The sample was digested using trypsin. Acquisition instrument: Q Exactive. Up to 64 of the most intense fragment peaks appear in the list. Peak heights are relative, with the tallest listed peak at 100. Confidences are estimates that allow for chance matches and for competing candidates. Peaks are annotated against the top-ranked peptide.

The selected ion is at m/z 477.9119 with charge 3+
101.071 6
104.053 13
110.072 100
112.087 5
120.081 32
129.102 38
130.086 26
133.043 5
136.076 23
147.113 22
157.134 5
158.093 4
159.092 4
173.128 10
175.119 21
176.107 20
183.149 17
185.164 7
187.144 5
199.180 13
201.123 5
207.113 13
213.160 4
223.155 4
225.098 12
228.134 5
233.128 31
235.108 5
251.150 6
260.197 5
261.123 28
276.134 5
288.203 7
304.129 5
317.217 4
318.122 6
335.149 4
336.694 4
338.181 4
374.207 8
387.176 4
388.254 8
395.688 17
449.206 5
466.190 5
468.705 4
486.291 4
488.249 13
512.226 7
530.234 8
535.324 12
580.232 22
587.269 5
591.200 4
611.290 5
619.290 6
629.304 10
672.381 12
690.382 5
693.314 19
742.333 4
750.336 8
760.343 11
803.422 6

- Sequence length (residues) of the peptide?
  A total of 13 residues.

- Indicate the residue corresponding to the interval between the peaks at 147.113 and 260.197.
  Between the peaks lies a gap of 113.084, matching leucine or isoleucine (L/I), for which the residue mass is 113.084.

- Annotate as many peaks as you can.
  147.113: y1+, 260.197: y2+, 317.217: y3+, 388.254: y4+, 535.324: y5+, 672.381: y6+, 336.694: y6++, 803.422: y7+, 225.098: b2+, 530.234: b5+, 629.304: b6+, 760.343: b7+, 449.206: b8++, 129.102: y1-H2O+, 130.086: y1-NH3+, 512.226: b5-H2O+, 611.290: b6-H2O+, 742.333: b7-H2O+, 207.113: int(SF-CO), 235.108: int(SF), 276.134: int(FAG), 104.053: imm. M, 110.072: imm. H, 120.081: imm. F

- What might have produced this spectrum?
  1. HSFSAVMHFAGLK (confidence 99%)

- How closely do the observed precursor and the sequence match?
  m/z (calc) = 477.9116; error = +0.7 ppm.

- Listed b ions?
  b2, b5, b6, b7 and b8.